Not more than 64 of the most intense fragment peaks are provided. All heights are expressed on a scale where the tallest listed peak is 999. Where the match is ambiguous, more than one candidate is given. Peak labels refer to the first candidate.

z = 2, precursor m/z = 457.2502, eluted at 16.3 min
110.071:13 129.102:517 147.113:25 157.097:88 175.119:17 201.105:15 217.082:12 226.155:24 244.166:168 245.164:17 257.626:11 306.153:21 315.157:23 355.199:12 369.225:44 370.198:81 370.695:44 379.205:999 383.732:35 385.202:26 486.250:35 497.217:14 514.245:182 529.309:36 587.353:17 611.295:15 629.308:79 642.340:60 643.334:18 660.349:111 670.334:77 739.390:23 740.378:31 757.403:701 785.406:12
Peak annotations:
147.113  y1 +K
244.166  y2 +P
529.309  y4 +RE
660.349  y5 +M
757.403  y6 +P
379.205  y6^2
157.097  b2 +GV
670.334  b6
355.199  y3-H2O
642.340  y5-H2O
739.390  y6-H2O
740.378  y6-NH3
370.198  y6-H2O^2
370.695  y6-NH3^2
129.102  a2
226.155  a3
385.202  internal PMR
514.245  internal PMRE
611.295  internal PMREP
Top candidate: GVPMREPK
Match confidence: near certain
Close rivals: n/a
Modified residues: none
Chemical formula: C39H68N12O11S
Error: +0.8 ppm
Source protein: Large ribosomal subunit protein uL5 (rplE, B2UQM3)
Location: 176-183
Taxon: Akkermansia muciniphila
Precursor neutral mass: 912.486 Da
Termini: one end was not made by the enzyme

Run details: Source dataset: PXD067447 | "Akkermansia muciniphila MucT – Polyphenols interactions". Material from Akkermansia muciniphila ATCC BAA-835 was analysed. Recorded for this sample: strain: MucT (ATCC BAA-835); material: cells; medium: basal medium; treatment: vehicle control; time: 21 h. Proteins were proteolysed with trypsin. Setup: Orbitrap Exploris 480, HCD.